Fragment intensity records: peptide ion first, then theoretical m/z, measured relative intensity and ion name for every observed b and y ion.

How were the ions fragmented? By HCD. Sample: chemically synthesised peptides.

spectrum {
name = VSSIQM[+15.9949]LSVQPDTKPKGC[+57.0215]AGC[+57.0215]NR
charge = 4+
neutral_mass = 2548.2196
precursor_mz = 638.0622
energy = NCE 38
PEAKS
{175.119, 8} (y1)
{187.108, 23} (b2)
{274.140, 4} (b3)
{289.162, 3} (y2)
{461.703, 7} (y8++)
{487.563, 12} (y13+++)
{506.214, 9} (y4)
{510.229, 38} (y9++)
{515.282, 6} (b5)
{574.277, 14} (y10++)
{577.251, 9} (y5)
{624.800, 29} (y11++)
{658.333, 3} (b18+++)
{662.318, 8} (b6)
{682.314, 14} (y12++)
{730.840, 86} (y13++)
{737.282, 5} (y6)
{754.362, 2} (b21+++)
{775.402, 3} (b7)
{794.303, 29} (y7)
{794.870, 4} (y14++)
{844.404, 12} (y15++)
{887.920, 12} (y16++)
{922.398, 8} (y8)
{944.462, 7} (y17++)
{1019.451, 100} (y9)
{1147.546, 4} (y10)
{1248.594, 4} (y11)
{1460.673, 10} (y13)
}

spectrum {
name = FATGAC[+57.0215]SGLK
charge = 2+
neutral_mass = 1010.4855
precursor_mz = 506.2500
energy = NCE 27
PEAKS
{147.113, 7} (y1)
{219.113, 51} (b2)
{260.197, 1} (y2)
{317.218, 3} (y3)
{318.163, 1} (y6++)
{320.160, 10} (b3)
{346.673, 2} (y7++)
{377.182, 1} (b4)
{397.197, 37} (y8++)
{404.250, 3} (y4)
{432.716, 2} (y9++)
{448.219, 1} (b5)
{564.281, 12} (y5)
{635.318, 13} (y6)
{692.340, 46} (y7)
{793.387, 100} (y8)
{864.424, 20} (y9)
}

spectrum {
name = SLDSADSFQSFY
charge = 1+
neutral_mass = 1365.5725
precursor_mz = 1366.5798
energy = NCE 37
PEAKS
{182.081, 15} (y1)
{201.123, 86} (b2)
{316.150, 100} (b3)
{329.150, 14} (y2)
{403.182, 32} (b4)
{474.219, 15} (b5)
{589.246, 17} (b6)
{676.278, 10} (b7)
{691.309, 9} (y5)
}

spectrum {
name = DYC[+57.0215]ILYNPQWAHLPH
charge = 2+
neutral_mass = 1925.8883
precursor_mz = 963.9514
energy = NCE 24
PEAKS
{156.077, 15} (y1)
{253.130, 38} (y2)
{279.098, 5} (b2)
{366.214, 11} (y3)
{439.128, 74} (b3)
{503.272, 13} (y4)
{550.275, 8} (y9++)
{552.212, 60} (b4)
{574.310, 22} (y5)
{631.807, 6} (y10++)
{665.296, 51} (b5)
{688.349, 14} (y11++)
{744.891, 7} (y12++)
{760.389, 12} (y6)
{824.906, 29} (y13++)
{828.360, 31} (b6)
{906.438, 11} (y14++)
{942.403, 13} (b7)
{985.500, 100} (y8)
{1099.543, 53} (y9)
{1262.607, 41} (y10)
{1375.691, 20} (y11)
{1488.775, 4} (y12)
}

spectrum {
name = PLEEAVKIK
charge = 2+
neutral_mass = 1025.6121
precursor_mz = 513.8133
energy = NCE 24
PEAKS
{147.113, 23} (y1)
{211.144, 46} (b2)
{260.197, 11} (y2)
{340.187, 14} (b3)
{388.292, 7} (y3)
{440.761, 3} (b8++)
{465.287, 9} (y8++)
{469.229, 9} (b4)
{487.360, 8} (y4)
{540.266, 7} (b5)
{558.397, 12} (y5)
{639.335, 8} (b6)
{687.440, 25} (y6)
{767.430, 7} (b7)
{816.483, 100} (y7)
{880.514, 15} (b8)
{929.567, 30} (y8)
}

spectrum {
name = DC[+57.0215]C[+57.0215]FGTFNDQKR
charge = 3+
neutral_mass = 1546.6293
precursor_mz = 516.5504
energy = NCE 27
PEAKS
{175.119, 5} (y1)
{216.140, 1} (y3++)
{273.653, 1} (y4++)
{276.065, 26} (b2)
{303.214, 2} (y2)
{330.675, 3} (y5++)
{404.209, 9} (y6++)
{431.272, 5} (y3)
{436.096, 8} (b3)
{454.733, 9} (y7++)
{483.244, 49} (y8++)
{546.299, 6} (y4)
{556.778, 67} (y9++)
{583.164, 1} (b4)
{636.793, 100} (y10++)
{640.185, 1} (b5)
{660.342, 11} (y5)
{716.808, 2} (y11++)
{741.233, 1} (b6)
{807.411, 9} (y6)
{908.458, 3} (y7)
{965.480, 12} (y8)
{1112.548, 1} (y9)
}